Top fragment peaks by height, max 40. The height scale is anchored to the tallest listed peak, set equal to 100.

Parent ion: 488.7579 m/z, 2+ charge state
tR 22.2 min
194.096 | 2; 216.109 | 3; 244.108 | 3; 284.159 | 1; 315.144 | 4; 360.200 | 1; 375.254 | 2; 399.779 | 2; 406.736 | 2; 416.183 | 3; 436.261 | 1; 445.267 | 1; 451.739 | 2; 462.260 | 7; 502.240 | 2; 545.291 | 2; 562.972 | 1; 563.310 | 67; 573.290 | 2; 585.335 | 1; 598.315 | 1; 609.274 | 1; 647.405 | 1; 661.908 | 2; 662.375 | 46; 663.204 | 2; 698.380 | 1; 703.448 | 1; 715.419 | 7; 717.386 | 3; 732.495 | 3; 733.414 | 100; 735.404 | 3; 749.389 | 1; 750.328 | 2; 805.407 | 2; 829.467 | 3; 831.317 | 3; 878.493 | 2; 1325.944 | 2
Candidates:
1. GWAVTSISR 99%
Mods: none
Elemental formula: C43H69N13O13
Precursor mass error: -12.8 ppm
Intensity explained: 81%
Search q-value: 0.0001
From protein: NAD-dependent epimerase/dehydratase domain-containing protein (PDIGIT_LOCUS3236, A0A9W4XFV8)
Measured neutral mass: 975.501 Da
Order not shown by the fragments: G1-W2, S6-R9
Labelled peaks:
194.096 | 2 ?; 216.109 | 3 a2; 244.108 | 3 b2; 284.159 | 1 ?; 315.144 | 4 b3; 360.200 | 1 ?; 375.254 | 2 ?; 399.779 | 2 ?; 406.736 | 2 ?; 416.183 | 3 ?; 436.261 | 1 ?; 445.267 | 1 ?; 451.739 | 2 y8-NH3++; 462.260 | 7 y4; 502.240 | 2 ?; 545.291 | 2 y5-H2O; 562.972 | 1 ?; 563.310 | 67 y5; 573.290 | 2 ?; 585.335 | 1 ?; 598.315 | 1 ?; 609.274 | 1 ?; 647.405 | 1 ?; 661.908 | 2 ?; 662.375 | 46 y6; 663.204 | 2 ?; 698.380 | 1 ?; 703.448 | 1 ?; 715.419 | 7 y7-H2O; 717.386 | 3 ?; 732.495 | 3 ?; 733.414 | 100 y7; 735.404 | 3 ?; 749.389 | 1 ?; 750.328 | 2 ?; 805.407 | 2 ?; 829.467 | 3 ?; 831.317 | 3 ?; 878.493 | 2 ?; 1325.944 | 2 ?

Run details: The analysed material came from Periconia digitata. Sample conditions: strain: Y3 (CNCM I-4278); material: mycelium. The digesting enzyme was trypsin. The data come from timsTOF Pro.